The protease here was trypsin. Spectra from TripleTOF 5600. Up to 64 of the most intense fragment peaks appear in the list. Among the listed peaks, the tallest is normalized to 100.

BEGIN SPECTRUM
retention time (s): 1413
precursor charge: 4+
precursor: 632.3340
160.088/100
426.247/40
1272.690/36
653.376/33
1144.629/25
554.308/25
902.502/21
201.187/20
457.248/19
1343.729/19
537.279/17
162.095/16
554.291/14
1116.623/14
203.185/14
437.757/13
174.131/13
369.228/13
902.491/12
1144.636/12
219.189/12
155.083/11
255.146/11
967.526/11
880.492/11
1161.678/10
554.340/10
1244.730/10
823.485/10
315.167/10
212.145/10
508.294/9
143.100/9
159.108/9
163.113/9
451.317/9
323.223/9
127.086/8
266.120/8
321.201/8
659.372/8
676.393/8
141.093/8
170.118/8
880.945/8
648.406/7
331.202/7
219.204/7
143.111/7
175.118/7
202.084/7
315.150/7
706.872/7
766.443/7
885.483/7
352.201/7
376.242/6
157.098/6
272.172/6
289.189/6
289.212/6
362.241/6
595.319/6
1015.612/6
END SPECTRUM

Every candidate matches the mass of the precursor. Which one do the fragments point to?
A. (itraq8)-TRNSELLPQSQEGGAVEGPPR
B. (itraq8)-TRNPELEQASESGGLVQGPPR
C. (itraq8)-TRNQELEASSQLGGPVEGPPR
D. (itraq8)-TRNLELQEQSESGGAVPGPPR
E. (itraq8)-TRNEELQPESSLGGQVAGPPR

B

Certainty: 0.99
Annotation:
m/z 127.086: internal-GP-CO
m/z 155.083: internal-GP
m/z 175.118: y1
m/z 202.084: internal-SGG
m/z 255.146: y2-NH3
m/z 272.172: y2
m/z 315.167: internal-SGGL
m/z 352.201: y3-NH3
m/z 369.228: y3
m/z 426.247: y4
m/z 508.294: b6++
m/z 537.279: y5-NH3
m/z 554.308: y5
m/z 648.406: a3
m/z 653.376: y6
m/z 659.372: b3-NH3
m/z 676.393: b3
m/z 706.872: b10-H2O++
m/z 766.443: y7
m/z 823.485: y8
m/z 880.492: y9
m/z 880.945: b14++
m/z 885.483: b5-NH3
m/z 902.502: b5
m/z 967.526: y10
m/z 1144.629: b7
m/z 1272.690: b8
m/z 1343.729: b9